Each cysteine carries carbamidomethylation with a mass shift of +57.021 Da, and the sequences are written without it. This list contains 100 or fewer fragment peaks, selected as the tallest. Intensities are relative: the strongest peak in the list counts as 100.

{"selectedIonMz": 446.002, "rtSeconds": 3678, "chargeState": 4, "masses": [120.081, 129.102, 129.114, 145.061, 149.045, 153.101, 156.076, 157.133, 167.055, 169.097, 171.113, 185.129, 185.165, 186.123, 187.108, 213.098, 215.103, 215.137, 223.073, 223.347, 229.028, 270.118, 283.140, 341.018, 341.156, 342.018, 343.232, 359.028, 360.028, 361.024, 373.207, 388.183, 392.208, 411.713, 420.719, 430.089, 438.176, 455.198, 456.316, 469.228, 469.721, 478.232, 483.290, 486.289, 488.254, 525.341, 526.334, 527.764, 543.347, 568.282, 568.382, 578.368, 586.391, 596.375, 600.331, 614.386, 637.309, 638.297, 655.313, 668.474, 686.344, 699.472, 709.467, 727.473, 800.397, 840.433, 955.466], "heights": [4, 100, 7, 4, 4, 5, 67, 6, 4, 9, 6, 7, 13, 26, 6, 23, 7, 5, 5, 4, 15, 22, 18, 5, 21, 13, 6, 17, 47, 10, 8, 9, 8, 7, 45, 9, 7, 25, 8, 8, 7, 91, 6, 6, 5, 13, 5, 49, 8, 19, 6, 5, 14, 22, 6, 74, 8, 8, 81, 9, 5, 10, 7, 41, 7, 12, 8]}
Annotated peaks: {"156.08": "y1 +H", "213.10": "y2 +G", "270.12": "y3 +G", "341.16": "y4 +A", "455.20": "y5 +N", "568.28": "y6 +I", "655.31": "y7 +S", "392.21": "y8^2 +K", "840.43": "y9 +G", "420.72": "y9^2", "478.23": "y10^2 +D", "527.76": "y11^2 +V", "343.23": "b3 +KLT", "456.32": "b4 +L", "543.35": "b5 +S", "614.39": "b6 +A", "727.47": "b7 +L", "438.18": "y5-NH3", "637.31": "y7-H2O", "411.71": "y9-H2O^2", "469.23": "y10-H2O^2", "469.72": "y10-NH3^2", "525.34": "b5-H2O", "596.38": "b6-H2O", "586.39": "a6", "699.47": "a7", "157.13": "internal-AL-CO", "185.13": "internal-AL", "186.12": "internal-GK", "187.11": "internal-VD-CO", "215.10": "internal-VD", "215.14": "internal-LT", "373.21": "internal-TLSA", "388.18": "internal-DGKS"}
Putative IDs:
- KLTLSALVDGKSINAGGH: 0.99
Elemental formula: C77H133N23O25; Monoisotopic mass: 1779.9843 Da; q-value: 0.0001; From protein: Non-selective voltage-gated ion channel VDAC2 (VDAC2, P45880); Location: 267-284; Species: Homo sapiens

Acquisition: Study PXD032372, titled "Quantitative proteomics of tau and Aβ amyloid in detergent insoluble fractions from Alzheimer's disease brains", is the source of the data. The sample under study is from Homo sapiens. The sample: material: frontal cortex; clinical group: Alzheimer's disease. Peptides were produced with Lys-N as the protease. Spectra were acquired by HCD fragmentation; the instrument was Orbitrap Eclipse.